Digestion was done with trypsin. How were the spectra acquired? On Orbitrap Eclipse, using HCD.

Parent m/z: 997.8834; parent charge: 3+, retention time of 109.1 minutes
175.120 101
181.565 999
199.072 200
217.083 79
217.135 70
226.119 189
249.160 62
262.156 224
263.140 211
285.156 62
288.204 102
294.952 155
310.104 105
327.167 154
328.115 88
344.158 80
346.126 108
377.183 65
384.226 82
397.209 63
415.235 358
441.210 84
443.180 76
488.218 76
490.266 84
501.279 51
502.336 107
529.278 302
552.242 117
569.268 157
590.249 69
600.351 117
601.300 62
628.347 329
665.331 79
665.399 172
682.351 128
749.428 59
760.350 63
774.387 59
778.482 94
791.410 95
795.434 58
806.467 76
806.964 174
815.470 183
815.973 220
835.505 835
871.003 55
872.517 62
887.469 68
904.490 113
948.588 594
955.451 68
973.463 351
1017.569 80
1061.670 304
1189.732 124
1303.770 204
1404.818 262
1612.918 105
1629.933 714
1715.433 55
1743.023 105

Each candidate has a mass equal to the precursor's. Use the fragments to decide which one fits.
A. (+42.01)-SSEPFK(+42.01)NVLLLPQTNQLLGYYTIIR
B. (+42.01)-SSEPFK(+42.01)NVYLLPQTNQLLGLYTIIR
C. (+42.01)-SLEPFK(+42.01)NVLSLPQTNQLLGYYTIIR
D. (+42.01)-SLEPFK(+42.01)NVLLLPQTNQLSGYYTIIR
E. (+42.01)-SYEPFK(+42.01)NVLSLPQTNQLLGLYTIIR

Select B ((+42.01)-SSEPFK(+42.01)NVYLLPQTNQLLGLYTIIR). The b and y ion matches total 10 for A, 20 for B, 4 for C, 4 for D and 14 for E.

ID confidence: 0.99
Peak identities:
- y1, 175.120
- b2-H2O, 199.072
- b2, 217.083
- PQ internal, 226.119
- VY internal, 263.140
- K(+42.01)N internal, 285.156
- y2, 288.204
- PQT internal, 327.167
- b3-H2O, 328.115
- QTN internal, 344.158
- b3, 346.126
- NVY internal, 377.183
- K(+42.01)NV internal, 384.226
- PFK(+42.01) internal, 415.235
- PQTN internal, 441.210
- b4, 443.180
- NVYL internal, 490.266
- y4, 502.336
- PFK(+42.01)N internal, 529.278
- PQTNQ internal, 569.268
- b5, 590.249
- PFK(+42.01)NV internal, 628.347
- y5, 665.399
- PQTNQL internal, 682.351
- b6, 760.350
- y6, 778.482
- PFK(+42.01)NVY internal, 791.410
- y14-H2O^2+, 806.467
- y14-NH3^2+, 806.964
- y14^2+, 815.470
- y14^2+ isotope, 815.973
- y7, 835.505
- y8, 948.588
- b8-H2O, 955.451
- b8, 973.463
- y9, 1061.670
- y10, 1189.732
- y11, 1303.770
- y12, 1404.818
- y14-NH3, 1612.918
- y14, 1629.933
- y15, 1743.023